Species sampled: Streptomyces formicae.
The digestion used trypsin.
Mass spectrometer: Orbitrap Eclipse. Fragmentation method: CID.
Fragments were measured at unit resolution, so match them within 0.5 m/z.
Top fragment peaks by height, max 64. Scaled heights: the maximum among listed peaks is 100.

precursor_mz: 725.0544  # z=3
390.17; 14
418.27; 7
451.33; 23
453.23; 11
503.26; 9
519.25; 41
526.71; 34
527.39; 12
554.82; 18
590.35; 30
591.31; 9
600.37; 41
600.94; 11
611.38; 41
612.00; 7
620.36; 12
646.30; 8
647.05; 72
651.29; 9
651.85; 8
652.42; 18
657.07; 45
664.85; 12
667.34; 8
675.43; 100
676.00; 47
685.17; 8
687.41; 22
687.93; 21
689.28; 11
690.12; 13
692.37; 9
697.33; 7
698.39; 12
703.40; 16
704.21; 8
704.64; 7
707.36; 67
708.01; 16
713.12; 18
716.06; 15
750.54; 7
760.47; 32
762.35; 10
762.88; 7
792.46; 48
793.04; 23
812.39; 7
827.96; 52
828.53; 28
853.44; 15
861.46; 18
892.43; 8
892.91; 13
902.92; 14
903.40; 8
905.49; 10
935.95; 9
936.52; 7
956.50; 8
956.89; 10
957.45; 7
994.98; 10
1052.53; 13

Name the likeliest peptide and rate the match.
1) (+304.21)-SEGVEVFFLTGLAESQR	99%

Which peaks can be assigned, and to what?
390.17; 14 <y3>
418.27; 7 <?>
451.33; 23 <?>
453.23; 11 <?>
503.26; 9 <b2-H2O>
519.25; 41 <y4>
526.71; 34 <?>
527.39; 12 <?>
554.82; 18 <?>
590.35; 30 <y5>
591.31; 9 <y5+i>
600.37; 41 <b8²⁺>
600.94; 11 <?>
611.38; 41 <?>
612.00; 7 <?>
620.36; 12 <?>
646.30; 8 <?>
647.05; 72 <?>
651.29; 9 <?>
651.85; 8 <?>
652.42; 18 <?>
657.07; 45 <b9²⁺>
664.85; 12 <?>
667.34; 8 <?>
675.43; 100 <?>
676.00; 47 <?>
685.17; 8 <?>
687.41; 22 <?>
687.93; 21 <?>
689.28; 11 <?>
690.12; 13 <?>
692.37; 9 <?>
697.33; 7 <?>
698.39; 12 <b10-H2O²⁺>
703.40; 16 <y6>
704.21; 8 <y6+i>
704.64; 7 <?>
707.36; 67 <b10²⁺>
708.01; 16 <?>
713.12; 18 <?>
716.06; 15 <?>
750.54; 7 <?>
760.47; 32 <y7>
762.35; 10 <?>
762.88; 7 <?>
792.46; 48 <b12²⁺>
793.04; 23 <?>
812.39; 7 <?>
827.96; 52 <b13²⁺>
828.53; 28 <?>
853.44; 15 <?>
861.46; 18 <y8>
892.43; 8 <b14²⁺>
892.91; 13 <?>
902.92; 14 <?>
903.40; 8 <?>
905.49; 10 <b6>
935.95; 9 <b15²⁺>
936.52; 7 <?>
956.50; 8 <y9-H2O>
956.89; 10 <?>
957.45; 7 <?>
994.98; 10 <?>
1052.53; 13 <b7>

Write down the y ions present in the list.
y3, y4, y5, y6, y7 and y8.

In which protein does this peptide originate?
Putative secreted protein (KY5_1800c, A0A291Q5K5), residues 154 to 170.